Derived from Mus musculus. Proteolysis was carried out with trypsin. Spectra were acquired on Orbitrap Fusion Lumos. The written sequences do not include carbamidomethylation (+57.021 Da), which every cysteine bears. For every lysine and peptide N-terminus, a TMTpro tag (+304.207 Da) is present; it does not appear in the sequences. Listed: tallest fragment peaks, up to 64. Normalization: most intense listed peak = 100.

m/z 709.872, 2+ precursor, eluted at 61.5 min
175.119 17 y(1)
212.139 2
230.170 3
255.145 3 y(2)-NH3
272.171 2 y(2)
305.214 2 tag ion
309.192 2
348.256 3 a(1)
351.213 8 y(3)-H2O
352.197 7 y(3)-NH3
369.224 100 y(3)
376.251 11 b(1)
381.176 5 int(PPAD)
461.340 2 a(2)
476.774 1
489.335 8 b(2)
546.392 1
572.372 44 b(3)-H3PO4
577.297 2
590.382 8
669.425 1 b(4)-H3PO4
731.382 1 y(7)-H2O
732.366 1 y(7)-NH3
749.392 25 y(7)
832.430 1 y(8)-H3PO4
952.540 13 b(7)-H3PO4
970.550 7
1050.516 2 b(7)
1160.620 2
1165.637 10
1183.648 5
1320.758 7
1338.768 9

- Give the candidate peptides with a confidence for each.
    ALT[+79.9663]PPADPPR - 99%

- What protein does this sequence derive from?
  PDZ and LIM domain protein 7 (Pdlim7, Q3TJD7), residues 94 to 103.

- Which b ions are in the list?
  b1, b2 and b7.